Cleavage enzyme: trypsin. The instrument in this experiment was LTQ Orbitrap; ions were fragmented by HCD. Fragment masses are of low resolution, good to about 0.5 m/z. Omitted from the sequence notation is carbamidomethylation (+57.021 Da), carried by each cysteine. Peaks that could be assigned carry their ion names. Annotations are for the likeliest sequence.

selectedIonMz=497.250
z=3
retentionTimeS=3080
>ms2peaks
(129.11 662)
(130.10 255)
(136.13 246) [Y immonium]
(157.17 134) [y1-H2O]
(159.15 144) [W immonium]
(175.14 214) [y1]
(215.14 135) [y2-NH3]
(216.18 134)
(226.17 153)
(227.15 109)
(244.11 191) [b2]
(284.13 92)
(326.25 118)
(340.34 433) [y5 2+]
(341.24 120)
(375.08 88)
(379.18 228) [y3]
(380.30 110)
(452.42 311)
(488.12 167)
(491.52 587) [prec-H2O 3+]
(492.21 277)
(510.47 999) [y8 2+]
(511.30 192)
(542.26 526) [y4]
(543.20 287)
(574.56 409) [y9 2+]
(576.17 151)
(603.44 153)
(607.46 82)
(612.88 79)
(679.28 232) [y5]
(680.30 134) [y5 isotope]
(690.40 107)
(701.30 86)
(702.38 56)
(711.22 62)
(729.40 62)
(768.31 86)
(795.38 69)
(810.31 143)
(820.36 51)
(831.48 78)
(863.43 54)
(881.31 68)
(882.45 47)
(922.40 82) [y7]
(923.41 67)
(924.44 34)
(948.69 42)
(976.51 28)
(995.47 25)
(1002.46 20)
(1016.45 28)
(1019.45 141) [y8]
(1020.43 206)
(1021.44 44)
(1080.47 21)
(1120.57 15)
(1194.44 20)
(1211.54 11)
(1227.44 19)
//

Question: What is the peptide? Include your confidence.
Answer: ENVKPGWHYFGR
Conf.: 99%
Lower-ranked matches: none

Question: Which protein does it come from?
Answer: Hedgehog acyltransferase like, a isoform X1 (hhatla, A0AC58GJZ3), residues 45 to 56.

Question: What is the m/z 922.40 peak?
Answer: m/z 922.40, ion y7, the last 7 residues (GWHYFGR), charge 1+.